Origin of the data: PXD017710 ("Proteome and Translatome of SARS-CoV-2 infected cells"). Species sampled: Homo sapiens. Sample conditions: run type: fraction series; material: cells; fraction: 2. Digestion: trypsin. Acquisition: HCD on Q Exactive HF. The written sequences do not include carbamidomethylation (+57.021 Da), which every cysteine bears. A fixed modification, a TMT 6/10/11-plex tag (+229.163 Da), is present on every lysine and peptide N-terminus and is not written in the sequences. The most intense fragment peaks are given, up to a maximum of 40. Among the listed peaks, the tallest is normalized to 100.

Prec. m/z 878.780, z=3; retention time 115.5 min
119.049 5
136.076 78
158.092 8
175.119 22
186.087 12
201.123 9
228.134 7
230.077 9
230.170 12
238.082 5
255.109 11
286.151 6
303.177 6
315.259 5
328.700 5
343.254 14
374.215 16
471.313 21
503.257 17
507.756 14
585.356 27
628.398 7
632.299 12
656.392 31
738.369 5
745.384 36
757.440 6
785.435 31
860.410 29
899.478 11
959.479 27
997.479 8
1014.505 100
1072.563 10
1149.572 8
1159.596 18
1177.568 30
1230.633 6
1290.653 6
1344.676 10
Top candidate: LQNAENDYINASLVDIEEAQR
Confidence: almost certain, 99%
Could also be: -
Modifications: only the fixed ones
Chemical formula: C109[13C]4H181N30[15N]O41
Calculated mass: 2633.3136 Da
Backbone bonds with an ion: 20 of 20
Source protein: Tyrosine-protein phosphatase non-receptor type 2 (PTPN2, P17706)
Protein positions: 61-81
Species: Homo sapiens
Neutral mass: 2633.318 Da
Peak annotations:
119.049 5 ?
136.076 78 immonium Y
158.092 8 y1-NH3+
175.119 22 y1+
186.087 12 NA internal
201.123 9 SL internal
228.134 7 IN internal
230.077 9 ND internal
230.170 12 tag ion
238.082 5 ?
255.109 11 ?
286.151 6 y2-NH3+
303.177 6 y2+
315.259 5 a1+
328.700 5 ?
343.254 14 b1+
374.215 16 y3+
471.313 21 b2+
503.257 17 y4+
507.756 14 ?
585.356 27 b3+
628.398 7 a4+
632.299 12 y5+
656.392 31 b4+
738.369 5 ?
745.384 36 y6+
757.440 6 a5+
785.435 31 b5+
860.410 29 y7+
899.478 11 b6+
959.479 27 y8+
997.479 8 b7-NH3+
1014.505 100 b7+
1072.563 10 y9+
1149.572 8 a8+
1159.596 18 y10+
1177.568 30 b8+
1230.633 6 y11+
1290.653 6 b9+
1344.676 10 y12+